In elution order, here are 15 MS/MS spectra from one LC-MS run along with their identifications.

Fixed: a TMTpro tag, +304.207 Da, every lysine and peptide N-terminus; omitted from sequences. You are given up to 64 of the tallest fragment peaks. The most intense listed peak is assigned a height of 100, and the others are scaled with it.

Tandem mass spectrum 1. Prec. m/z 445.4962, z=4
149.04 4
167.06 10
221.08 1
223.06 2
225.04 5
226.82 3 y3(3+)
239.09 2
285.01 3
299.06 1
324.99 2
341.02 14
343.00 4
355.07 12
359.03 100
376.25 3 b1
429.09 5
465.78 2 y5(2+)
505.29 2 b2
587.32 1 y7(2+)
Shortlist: {"AETNEHDRAK": 0.90}
Formula: C62[13C]14H125N19[15N]4O25 | Mass error: -0.6 ppm | Bond coverage: 5 of 9 | Protein: Uncharacterized protein (Bd2697, Q6MJS2) | Stretches of unproven order: N4-E5, H6-D7, R8-K10

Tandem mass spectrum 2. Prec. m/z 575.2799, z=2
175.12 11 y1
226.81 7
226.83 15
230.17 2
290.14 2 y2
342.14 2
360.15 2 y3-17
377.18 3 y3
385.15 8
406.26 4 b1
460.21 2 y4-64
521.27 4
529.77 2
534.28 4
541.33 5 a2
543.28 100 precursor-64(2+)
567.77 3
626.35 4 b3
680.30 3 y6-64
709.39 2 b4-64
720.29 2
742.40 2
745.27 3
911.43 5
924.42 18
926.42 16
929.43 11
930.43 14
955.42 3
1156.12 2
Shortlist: {"TYGM(ox)SDR": 0.90}
Formula: C41[13C]7H77N11[15N]2O17S | Mass error: -0.4 ppm | Bond coverage: 5 of 6 | Protein: enoyl-CoA hydratase (Bd1836, Q6MM12) | Stretches of unproven order: Y2-G3

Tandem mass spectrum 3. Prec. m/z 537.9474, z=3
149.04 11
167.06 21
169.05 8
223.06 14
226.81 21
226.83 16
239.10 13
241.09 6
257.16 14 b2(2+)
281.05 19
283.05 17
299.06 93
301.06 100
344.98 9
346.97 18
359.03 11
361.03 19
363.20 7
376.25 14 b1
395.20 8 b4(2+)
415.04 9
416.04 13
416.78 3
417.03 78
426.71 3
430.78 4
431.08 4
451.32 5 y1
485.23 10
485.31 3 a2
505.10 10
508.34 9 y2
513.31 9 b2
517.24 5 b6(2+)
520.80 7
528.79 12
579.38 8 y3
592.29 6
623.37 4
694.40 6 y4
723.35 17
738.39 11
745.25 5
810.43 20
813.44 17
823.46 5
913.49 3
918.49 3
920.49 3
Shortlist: {"AHM(ox)EEDAGK": 0.90}
Formula: C55[13C]14H112N14[15N]4O23S | Mass error: -1.0 ppm | Bond coverage: 7 of 8 | Protein: Aspartyl/glutamyl-tRNA(Asn/Gln) amidotransferase subunit B (gatB, P61341) | Stretches of unproven order: M3-E4

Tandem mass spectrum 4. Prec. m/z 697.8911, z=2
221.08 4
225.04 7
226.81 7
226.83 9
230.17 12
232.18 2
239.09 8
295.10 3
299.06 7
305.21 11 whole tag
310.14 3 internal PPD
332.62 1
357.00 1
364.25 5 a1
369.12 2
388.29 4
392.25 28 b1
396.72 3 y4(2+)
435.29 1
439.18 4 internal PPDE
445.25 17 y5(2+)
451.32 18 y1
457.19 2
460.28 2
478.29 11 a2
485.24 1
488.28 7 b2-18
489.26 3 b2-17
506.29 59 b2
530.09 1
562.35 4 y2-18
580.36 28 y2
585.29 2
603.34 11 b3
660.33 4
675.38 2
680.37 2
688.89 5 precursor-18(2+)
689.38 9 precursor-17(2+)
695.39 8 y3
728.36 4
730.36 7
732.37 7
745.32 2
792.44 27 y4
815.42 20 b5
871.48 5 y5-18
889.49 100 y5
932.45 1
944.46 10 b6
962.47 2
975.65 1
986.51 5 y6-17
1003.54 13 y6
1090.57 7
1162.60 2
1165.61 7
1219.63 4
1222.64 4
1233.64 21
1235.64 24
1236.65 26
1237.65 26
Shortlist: {"SNPPDEK": 0.99}
Formula: C48[13C]14H101N11[15N]4O20 | Mass error: -1.6 ppm | Bond coverage: 6 of 6 | Protein: Putative metal-dependent hydrolase (Bd2896, Q6MJ87) | Stretches of unproven order: none

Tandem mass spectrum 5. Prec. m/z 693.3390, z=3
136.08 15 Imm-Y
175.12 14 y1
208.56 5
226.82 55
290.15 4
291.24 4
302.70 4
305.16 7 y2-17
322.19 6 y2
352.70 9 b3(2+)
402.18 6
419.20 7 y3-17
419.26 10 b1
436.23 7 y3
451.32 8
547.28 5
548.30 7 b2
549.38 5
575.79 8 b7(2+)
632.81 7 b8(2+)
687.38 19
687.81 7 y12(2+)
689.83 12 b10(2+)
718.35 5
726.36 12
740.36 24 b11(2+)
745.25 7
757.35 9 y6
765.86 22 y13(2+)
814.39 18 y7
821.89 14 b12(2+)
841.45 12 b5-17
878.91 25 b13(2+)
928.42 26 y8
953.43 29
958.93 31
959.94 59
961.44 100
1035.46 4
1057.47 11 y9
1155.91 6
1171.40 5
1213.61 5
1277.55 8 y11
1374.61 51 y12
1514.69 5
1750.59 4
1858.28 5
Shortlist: {"NERPGYENGGTYNFR": 0.99}
Formula: C84[13C]7H133N25[15N]2O29 | Mass error: +0.7 ppm | Bond coverage: 13 of 14 | Protein: Putative secreted protein (Bd2850, Q6MJD0) | Stretches of unproven order: G5-Y6

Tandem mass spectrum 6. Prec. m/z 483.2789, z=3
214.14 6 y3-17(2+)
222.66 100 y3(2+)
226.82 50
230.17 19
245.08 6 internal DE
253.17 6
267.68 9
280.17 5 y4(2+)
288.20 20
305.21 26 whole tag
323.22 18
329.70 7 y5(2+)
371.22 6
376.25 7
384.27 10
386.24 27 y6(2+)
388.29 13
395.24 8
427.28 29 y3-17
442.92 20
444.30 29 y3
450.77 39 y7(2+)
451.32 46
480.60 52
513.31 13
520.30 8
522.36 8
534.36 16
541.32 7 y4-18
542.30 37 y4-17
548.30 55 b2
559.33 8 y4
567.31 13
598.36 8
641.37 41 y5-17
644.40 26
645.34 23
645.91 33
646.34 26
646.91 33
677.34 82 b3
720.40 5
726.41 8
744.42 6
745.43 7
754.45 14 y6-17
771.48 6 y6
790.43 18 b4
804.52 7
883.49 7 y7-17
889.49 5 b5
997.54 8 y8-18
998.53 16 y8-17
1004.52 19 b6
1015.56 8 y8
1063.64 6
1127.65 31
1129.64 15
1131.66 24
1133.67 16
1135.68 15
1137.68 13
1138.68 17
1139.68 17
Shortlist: {"QDEIVDLRR": 0.99}
Formula: C55[13C]7H107N17[15N]2O20 | Mass error: +2.3 ppm | Bond coverage: 6 of 8 | Protein: Metallo-beta-lactamase superfamily protein (Bd2387, Q6MKK1) | Stretches of unproven order: L7-R9

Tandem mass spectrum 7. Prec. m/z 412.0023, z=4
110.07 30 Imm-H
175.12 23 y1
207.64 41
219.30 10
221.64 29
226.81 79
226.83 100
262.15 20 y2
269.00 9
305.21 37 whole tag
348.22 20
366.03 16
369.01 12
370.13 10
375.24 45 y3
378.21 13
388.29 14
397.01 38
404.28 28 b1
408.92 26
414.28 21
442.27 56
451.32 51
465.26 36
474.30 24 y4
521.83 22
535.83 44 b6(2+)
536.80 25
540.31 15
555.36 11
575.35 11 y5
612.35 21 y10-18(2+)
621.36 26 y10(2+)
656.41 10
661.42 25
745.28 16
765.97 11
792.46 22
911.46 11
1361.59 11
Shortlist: {"VYLRPHTVLSR": 0.99}
Formula: C69[13C]7H126N20[15N]2O18 | Mass error: +0.3 ppm | Bond coverage: 6 of 10 | Protein: Bdellovibrio beta-sandwich domain-containing protein (Bd1044, Q6MP24) | Stretches of unproven order: Y2-H6

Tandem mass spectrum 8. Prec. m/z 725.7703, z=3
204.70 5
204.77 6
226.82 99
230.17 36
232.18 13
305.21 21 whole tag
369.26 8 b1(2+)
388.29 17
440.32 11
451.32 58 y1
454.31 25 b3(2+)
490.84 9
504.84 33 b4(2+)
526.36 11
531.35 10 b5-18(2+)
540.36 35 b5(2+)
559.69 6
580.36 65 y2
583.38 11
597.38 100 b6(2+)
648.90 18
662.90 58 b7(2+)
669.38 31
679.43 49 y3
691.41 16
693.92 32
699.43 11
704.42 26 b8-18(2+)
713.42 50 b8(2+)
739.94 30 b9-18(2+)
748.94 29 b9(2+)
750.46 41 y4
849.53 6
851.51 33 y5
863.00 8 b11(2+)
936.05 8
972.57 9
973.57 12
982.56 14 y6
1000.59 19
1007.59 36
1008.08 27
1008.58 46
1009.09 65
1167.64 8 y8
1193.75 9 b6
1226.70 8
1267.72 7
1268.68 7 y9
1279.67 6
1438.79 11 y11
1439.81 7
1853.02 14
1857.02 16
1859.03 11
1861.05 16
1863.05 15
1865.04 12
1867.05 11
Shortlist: {"KGLTANMTAVEK": 0.99}
Formula: C77[13C]21H170N18[15N]6O27S | Mass error: -1.1 ppm | Bond coverage: 10 of 11 | Protein: 3-methyl-2-oxobutanoate hydroxymethyltransferase (panB, Q6MHI3) | Stretches of unproven order: G2-L3

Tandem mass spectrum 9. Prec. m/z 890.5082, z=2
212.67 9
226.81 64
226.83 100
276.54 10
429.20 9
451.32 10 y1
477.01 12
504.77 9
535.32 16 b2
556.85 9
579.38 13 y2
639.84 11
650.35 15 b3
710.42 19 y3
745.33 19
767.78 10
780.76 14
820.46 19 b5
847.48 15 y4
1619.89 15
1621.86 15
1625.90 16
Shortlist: {"MVDVALHMQK": 0.99}
Formula: C66[13C]14H136N16[15N]4O20S2 | Mass error: -0.8 ppm | Bond coverage: 7 of 9 | Protein: Glyceraldehyde-3-phosphate dehydrogenase (gapdh, Q6MP20) | Stretches of unproven order: M1-V2, V4-A5

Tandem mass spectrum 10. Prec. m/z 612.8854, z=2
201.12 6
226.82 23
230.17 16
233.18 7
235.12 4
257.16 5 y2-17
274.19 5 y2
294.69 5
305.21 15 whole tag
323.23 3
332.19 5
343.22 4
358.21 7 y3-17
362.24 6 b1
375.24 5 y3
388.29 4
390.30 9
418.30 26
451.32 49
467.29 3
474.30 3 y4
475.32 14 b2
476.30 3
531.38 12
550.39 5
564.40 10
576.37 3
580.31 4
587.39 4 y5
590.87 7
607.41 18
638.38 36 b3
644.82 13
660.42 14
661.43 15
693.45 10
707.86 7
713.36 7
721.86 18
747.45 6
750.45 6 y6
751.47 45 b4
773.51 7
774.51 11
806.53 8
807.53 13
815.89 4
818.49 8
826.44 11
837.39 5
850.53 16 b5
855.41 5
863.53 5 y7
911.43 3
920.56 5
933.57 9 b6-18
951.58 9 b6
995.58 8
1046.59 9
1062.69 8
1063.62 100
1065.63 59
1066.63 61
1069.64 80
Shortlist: {"GLYLVTVR": 0.99}
Formula: C51[13C]7H98N12[15N]2O14 | Mass error: -0.0 ppm | Bond coverage: 6 of 7 | Protein: Prepilin-type N-terminal cleavage/methylation domain-containing protein (Bd2725, Q6MJP5) | Stretches of unproven order: V7-R8

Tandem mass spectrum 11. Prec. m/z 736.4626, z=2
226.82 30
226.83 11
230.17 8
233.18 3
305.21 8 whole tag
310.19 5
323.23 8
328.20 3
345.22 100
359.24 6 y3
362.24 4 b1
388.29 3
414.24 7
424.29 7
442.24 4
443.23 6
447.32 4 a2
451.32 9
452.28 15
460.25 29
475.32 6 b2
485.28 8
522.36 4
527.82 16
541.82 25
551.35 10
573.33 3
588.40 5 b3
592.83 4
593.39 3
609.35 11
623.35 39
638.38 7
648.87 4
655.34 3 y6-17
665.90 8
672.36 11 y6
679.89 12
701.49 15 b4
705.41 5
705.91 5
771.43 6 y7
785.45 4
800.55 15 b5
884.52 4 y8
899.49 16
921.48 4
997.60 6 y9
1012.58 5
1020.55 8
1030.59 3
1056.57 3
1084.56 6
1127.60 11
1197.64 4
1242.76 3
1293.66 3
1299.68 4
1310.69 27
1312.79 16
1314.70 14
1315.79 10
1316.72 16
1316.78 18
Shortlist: {"GILLVPSEALR": 0.90}
Formula: C61[13C]7H119N15[15N]2O18 | Mass error: +0.8 ppm | Bond coverage: 6 of 10 | Protein: Probable macrolide-specific efflux protein (Bd0708, Q6MPY0) | Stretches of unproven order: P6-E8, A9-R11

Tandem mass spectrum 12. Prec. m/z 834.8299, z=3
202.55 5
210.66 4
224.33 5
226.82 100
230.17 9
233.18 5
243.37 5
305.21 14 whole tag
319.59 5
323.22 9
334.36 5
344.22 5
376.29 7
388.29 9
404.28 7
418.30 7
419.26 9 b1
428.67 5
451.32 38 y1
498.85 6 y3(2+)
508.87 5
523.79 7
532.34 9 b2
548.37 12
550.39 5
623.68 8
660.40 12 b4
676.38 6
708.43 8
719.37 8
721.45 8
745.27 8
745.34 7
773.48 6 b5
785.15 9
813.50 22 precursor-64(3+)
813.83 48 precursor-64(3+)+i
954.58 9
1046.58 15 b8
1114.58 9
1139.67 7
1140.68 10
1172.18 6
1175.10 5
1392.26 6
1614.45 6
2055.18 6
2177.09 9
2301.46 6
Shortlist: {"NIGAISADAM(ox)EILKK": 0.99}
Formula: C92[13C]21H195N21[15N]6O32S | Mass error: -1.2 ppm | Bond coverage: 7 of 14 | Protein: Regulator protein pilR (pilR, Q6MMW0) | Stretches of unproven order: G3-A4, S6-D8, A9-I12, L13-K14

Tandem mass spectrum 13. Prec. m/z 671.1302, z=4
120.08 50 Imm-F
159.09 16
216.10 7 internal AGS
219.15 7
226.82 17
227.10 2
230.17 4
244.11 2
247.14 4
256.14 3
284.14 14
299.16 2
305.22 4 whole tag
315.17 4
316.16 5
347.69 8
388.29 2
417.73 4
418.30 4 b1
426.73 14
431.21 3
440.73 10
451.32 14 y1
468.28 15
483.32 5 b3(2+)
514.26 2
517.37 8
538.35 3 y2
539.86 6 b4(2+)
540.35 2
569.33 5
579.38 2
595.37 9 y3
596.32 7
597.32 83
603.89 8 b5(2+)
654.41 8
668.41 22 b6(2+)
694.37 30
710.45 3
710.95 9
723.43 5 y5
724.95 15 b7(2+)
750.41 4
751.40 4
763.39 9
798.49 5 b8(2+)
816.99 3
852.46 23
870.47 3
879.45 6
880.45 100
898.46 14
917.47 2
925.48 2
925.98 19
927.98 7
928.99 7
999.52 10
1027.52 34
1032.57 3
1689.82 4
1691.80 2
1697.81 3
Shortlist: {"LKDLQEIFM(ox)DTGAGSK": 0.99}
Formula: C100[13C]21H200N22[15N]6O36S | Mass error: -0.4 ppm | Bond coverage: 11 of 15 | Protein: Chromosome partition protein Smc (smc, Q6MNS9) | Stretches of unproven order: K2-D3, M9-T11, G12-A13

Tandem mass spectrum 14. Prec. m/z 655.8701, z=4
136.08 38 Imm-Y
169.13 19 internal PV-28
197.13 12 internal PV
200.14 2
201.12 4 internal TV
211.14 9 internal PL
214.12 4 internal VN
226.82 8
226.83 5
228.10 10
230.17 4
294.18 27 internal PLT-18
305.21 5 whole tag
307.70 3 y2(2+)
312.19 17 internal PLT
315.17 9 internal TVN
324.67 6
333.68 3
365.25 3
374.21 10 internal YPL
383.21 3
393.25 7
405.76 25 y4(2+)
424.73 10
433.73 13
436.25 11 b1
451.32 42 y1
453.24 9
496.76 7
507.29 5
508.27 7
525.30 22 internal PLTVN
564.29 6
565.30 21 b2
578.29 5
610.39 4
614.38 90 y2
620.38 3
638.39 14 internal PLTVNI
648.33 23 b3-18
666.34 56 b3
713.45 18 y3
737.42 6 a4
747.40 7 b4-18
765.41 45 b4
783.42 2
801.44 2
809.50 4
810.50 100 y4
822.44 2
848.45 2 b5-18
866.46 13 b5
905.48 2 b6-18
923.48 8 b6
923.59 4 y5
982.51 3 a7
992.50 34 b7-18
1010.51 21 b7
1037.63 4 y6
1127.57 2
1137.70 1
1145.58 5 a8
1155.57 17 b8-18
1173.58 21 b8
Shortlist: {"METVTGSYPLTVNIPVYK": 0.99}
Formula: C108[13C]14H196N22[15N]4O34S | Mass error: +1.3 ppm | Bond coverage: 14 of 17 | Protein: Uncharacterized protein (Bd2778, Q6MJJ9) | Stretches of unproven order: P9-V12

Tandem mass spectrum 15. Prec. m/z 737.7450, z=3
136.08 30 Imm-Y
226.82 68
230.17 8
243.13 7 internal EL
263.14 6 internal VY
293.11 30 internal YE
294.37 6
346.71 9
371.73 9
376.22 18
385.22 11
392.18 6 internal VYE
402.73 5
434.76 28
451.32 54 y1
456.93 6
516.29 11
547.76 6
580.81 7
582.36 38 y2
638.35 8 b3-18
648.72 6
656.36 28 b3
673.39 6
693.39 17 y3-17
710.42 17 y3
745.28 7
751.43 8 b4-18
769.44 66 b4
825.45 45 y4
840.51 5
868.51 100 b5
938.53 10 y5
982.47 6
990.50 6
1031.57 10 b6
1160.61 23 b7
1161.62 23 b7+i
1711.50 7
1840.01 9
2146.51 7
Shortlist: {"TYSIVYELIDQMK": 0.99}
Formula: C89[13C]14H165N17[15N]4O29S | Mass error: -1.0 ppm | Bond coverage: 10 of 12 | Protein: Translation initiation factor IF-2 (infB, Q6MMS6) | Stretches of unproven order: T1-S3

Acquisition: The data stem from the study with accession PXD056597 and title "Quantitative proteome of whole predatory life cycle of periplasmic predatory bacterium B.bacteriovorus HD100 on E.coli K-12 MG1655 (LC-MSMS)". This one is from Bdellovibrio bacteriovorus HD100. Recorded for this sample: strain: HD100 and K-12 MG1655; material: cell pellet; genotype: wild type; medium: Ca/HEPES buffer. The sample was digested using trypsin. Instrument: Orbitrap Fusion Lumos.